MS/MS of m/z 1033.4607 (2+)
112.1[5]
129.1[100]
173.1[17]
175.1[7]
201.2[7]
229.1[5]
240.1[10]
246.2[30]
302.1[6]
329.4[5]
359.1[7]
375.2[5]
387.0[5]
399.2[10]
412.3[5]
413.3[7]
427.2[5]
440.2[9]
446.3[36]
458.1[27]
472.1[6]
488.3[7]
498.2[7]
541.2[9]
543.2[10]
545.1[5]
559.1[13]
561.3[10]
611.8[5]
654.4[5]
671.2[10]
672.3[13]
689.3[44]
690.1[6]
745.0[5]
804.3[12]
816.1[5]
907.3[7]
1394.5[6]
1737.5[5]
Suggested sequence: SLKETIEDC[Carbamidomethyl]WDQDAEAR - confident
Formula: C85H132N24O34S
Precursor mass error: +0.5 ppm
Bond coverage: 12 of 16
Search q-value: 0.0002
Observed mass: 2064.907 Da
Order not fixed by the main ion series: S1-L2, E7-W10
Fragment ions: y6 (689.3) | y4 (446.3) | y2 (246.2) | b4 (458.1) | a2 (173.1) | b5 (559.1) | b6 or y6-17 (672.3) | y7 (804.3) | y5-18 (543.2) | y6-18 (671.2) | y5 (561.3) | b4-18 (440.2) | b5-18 (541.2) | y1 (175.1) | b2 (201.2) | y11 (1394.5) | y3 (375.2) | y2-17 (229.1) | b3 (329.4) | b6-18 (654.4)

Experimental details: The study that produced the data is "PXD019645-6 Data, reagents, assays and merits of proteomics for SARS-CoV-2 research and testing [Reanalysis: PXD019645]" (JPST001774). Cell line lysates digested to peptides, analysed on an Orbitrap Fusion Lumos; includes stable isotope labelled and PRM assays; these runs are reprocessed search results. Digestion was done with trypsin. MS/MS acquired on Orbitrap Fusion Lumos. Fragment masses are of low resolution, good to about 0.5 m/z.